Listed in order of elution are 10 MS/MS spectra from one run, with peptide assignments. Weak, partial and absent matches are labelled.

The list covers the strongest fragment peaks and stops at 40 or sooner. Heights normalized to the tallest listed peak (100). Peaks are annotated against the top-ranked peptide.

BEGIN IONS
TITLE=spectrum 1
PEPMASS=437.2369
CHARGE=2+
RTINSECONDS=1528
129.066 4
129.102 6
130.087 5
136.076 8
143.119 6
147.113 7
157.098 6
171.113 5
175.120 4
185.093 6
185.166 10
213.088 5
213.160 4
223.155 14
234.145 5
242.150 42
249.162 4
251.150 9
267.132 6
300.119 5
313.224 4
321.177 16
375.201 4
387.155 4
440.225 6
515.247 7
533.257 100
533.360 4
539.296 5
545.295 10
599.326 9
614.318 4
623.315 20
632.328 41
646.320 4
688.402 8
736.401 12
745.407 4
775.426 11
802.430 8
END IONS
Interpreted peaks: 129.07 (b2) | 129.10 (y1-H2O) | 130.09 (y1-NH3) | 143.12 (internal-GI-CO) | 147.11 (y1) | 171.11 (internal-GI) | 185.09 (internal-PD-CO) | 185.17 (internal-IV-CO) | 213.09 (internal-PD) | 213.16 (internal-IV) | 234.15 (y2) | 242.15 (b3) | 267.13 (y5^2) | 300.12 (internal-PDS) | 321.18 (y3) | 515.25 (y5-H2O) | 533.26 (y5) | 614.32 (y6-H2O) | 632.33 (y6) | 745.41 (y7) | 802.43 (y8)
Interpretation: AGIVPDSSK
Estimated confidence: 0.99
Mass error: -1.3 ppm
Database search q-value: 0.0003
Species: Aspergillus oryzae
Stretches of unproven order: P5-D6

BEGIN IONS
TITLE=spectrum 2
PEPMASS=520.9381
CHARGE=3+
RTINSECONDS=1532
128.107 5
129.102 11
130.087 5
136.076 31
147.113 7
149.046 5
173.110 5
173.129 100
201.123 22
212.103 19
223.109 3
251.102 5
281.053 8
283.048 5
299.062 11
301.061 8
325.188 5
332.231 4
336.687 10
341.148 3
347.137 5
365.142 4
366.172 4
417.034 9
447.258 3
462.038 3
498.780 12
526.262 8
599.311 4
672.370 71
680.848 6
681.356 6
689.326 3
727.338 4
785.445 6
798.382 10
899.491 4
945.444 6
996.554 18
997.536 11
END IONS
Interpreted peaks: 129.10 (y1-H2O) | 130.09 (y1-NH3) | 136.08 (imm Y) | 147.11 (y1) | 173.13 (a2) | 201.12 (b2) | 212.10 (internal-NP) | 223.11 (internal-YS-CO) | 251.10 (internal-YS) | 325.19 (internal-PNI) | 332.23 (y3) | 336.69 (y6^2) | 341.15 (internal-PQD) | 447.26 (y4) | 498.78 (y9^2) | 526.26 (internal-PQDGK) | 599.31 (y11^2) | 672.37 (y6) | 680.85 (y12^2) | 785.45 (y7) | 899.49 (y8) | 996.55 (y9)
Interpretation: TVYSNPNIPQDGKK
Estimated confidence: 0.99
Mass error: -1.2 ppm
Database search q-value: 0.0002
Species: Aspergillus oryzae
Stretches of unproven order: T1-V2, S4-N5, P9-Q10, G12-K13

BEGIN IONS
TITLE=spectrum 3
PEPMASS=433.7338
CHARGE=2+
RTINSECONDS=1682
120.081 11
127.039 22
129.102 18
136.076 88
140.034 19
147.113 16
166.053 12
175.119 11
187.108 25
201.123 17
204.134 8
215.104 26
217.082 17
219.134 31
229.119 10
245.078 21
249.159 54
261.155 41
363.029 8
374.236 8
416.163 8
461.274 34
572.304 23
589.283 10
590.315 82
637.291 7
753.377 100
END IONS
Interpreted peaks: 129.10 (y1-H2O) | 136.08 (imm Y) | 147.11 (y1) | 187.11 (y2-NH3) | 201.12 (internal-SL) | 204.13 (y2) | 217.08 (internal-ES) | 249.16 (a2) | 261.16 (y3) | 374.24 (y4) | 461.27 (y5) | 572.30 (y6-H2O) | 590.32 (y6) | 753.38 (y7)
Interpretation: IYESLGGK
Estimated confidence: 0.99
Mass error: -1.7 ppm
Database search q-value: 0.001
Species: Aspergillus oryzae
Stretches of unproven order: none

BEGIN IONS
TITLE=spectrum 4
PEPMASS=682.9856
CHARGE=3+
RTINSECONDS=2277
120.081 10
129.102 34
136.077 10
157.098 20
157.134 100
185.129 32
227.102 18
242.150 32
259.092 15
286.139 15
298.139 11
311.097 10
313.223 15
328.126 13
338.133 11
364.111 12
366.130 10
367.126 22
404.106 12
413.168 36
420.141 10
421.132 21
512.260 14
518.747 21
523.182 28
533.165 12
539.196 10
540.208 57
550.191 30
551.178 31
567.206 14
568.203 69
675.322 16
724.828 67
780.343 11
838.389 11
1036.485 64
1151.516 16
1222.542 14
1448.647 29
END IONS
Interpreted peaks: 129.10 (y1-H2O) | 136.08 (imm Y) | 157.10 (internal-GV) | 157.13 (a2) | 185.13 (b2) | 227.10 (internal-EP) | 242.15 (b3) | 259.09 (internal-EE) | 286.14 (internal-GVE) | 298.14 (internal-PEA) | 413.17 (internal-PEAD) | 512.26 (y4) | 518.75 (y8^2) | 675.32 (y5) | 724.83 (y12^2) | 780.34 (y13-H2O^2) | 838.39 (y6) | 1036.49 (y8) | 1151.52 (y9) | 1222.54 (y10) | 1448.65 (y12)
Interpretation: AIGVEEPEADPTYYHNNK
Estimated confidence: 0.99
Mass error: +0.9 ppm
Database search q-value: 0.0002
Species: Aspergillus oryzae
Stretches of unproven order: A1-I2, V4-E6, P7-E8, P11-T12, H15-K18

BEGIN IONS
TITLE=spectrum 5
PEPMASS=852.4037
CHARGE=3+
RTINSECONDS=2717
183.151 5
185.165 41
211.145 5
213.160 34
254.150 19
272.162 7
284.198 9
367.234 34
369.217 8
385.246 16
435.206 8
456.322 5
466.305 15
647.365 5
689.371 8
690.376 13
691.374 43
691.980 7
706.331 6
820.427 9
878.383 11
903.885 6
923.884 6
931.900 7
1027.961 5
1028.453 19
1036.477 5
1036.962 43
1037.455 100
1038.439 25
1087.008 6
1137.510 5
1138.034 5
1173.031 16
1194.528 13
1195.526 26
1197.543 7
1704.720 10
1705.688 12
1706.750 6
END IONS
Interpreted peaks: 185.17 (a2) | 213.16 (b2) | 254.15 (internal-VAT-H2O) | 272.16 (internal-VAT) | 284.20 (b3) | 367.23 (b4-H2O) | 369.22 (internal-ATVP) | 385.25 (b4) | 435.21 (y3) | 466.31 (b5-H2O) | 706.33 (y6) | 1194.53 (y10)
Interpretation: LVATVPLGTPC[+57.0215]HDPNYNAAEC[+57.0215]QK
Estimated confidence: 0.90
Mass error: -2.0 ppm
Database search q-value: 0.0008
Species: Aspergillus oryzae
Stretches of unproven order: L1-V2, V5-D13, P14-N17, A18-E20, C21-K23

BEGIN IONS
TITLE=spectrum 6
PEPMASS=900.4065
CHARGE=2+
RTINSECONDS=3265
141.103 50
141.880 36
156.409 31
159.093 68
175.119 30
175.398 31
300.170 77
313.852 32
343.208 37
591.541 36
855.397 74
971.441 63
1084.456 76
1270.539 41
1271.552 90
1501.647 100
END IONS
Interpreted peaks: 159.09 (imm W) | 175.12 (y1) | 300.17 (b2) | 343.21 (y3) | 855.40 (y8) | 1084.46 (y10) | 1270.54 (y11)
Interpretation: LWTEWNDGPDNEPAR
Estimated confidence: 0.90
Mass error: +4.1 ppm
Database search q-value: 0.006
Species: Aspergillus oryzae
Stretches of unproven order: L1-W2, T3-E4, N6-D7, G8-E12, P13-A14

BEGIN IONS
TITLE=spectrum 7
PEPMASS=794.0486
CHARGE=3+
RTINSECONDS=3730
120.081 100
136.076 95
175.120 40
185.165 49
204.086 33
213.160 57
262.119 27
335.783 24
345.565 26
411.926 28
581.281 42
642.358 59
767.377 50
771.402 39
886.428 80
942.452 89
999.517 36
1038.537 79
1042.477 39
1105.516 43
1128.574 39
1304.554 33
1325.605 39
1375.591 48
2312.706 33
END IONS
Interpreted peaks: 120.08 (imm F) | 136.08 (imm Y) | 175.12 (y1) | 642.36 (y5) | 771.40 (y6) | 886.43 (y7) | 942.45 (b10) | 999.52 (y8) | 1105.52 (b11) | 1128.57 (y9)
Interpretation: KGEEGVAAAEYFEIDEPQLER
Estimated confidence: 0.90
Mass error: +0.4 ppm
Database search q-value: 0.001
Species: Aspergillus oryzae
Stretches of unproven order: K1-E10, P17-E20

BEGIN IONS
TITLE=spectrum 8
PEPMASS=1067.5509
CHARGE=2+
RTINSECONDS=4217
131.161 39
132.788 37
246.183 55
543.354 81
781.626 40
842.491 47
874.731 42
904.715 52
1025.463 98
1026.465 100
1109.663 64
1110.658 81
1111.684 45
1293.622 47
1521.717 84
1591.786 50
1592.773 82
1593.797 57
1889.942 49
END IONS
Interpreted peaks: 246.18 (y2) | 543.35 (y5) | 1025.46 (b9) | 1026.47 (b9 iso1) | 1109.66 (y11) | 1110.66 (y11 iso1) | 1591.79 (b15)
Interpretation: [-17.0265]-QLIDRDDADGPLVEAPSLVK
Estimated confidence: 0.60

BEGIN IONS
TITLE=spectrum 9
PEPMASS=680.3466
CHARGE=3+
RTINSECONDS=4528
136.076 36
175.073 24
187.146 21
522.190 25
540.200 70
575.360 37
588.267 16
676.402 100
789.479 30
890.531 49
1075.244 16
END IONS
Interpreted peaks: 136.08 (imm Y) | 175.07 (a2) | 575.36 (y5) | 676.40 (y6) | 789.48 (y7) | 890.53 (y8)
Interpretation: DSIDAAGQDYLTITSLTVR
Estimated confidence: 0.60

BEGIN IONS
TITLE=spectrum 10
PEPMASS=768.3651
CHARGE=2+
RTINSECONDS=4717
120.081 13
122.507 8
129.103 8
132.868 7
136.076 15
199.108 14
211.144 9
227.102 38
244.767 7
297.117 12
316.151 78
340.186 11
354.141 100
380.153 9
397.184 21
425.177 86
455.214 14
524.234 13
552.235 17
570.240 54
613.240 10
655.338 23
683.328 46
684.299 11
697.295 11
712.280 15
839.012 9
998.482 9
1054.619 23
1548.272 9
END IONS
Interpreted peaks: 199.11 (internal-PE-CO) | 211.14 (internal-LP) | 227.10 (internal-PE) | 297.12 (b3) | 316.15 (y3) | 340.19 (internal-PLE) | 354.14 (b4) | 397.18 (a5) | 425.18 (b5) | 455.21 (internal-PLED) | 570.24 (internal-PLEDD) | 683.33 (internal-PLEDDL) | 998.48 (y9)
Interpretation: [-17.0265]-QANGALPLEDDLPEA
Estimated confidence: 0.90
Mass error: +0.3 ppm
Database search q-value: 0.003
Species: Aspergillus oryzae
Stretches of unproven order: Q1-N3, P7-L12, P13-A15

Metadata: Organisms in this study: Lathyrus oleraceus and Aspergillus oryzae RIB40. Recorded for this sample: material: aqueous extract of colonized pea; time: 7 days; medium: whole yellow pea (solid-state fermentation). Proteolysis was carried out with trypsin. These spectra were measured on Orbitrap Exploris 480.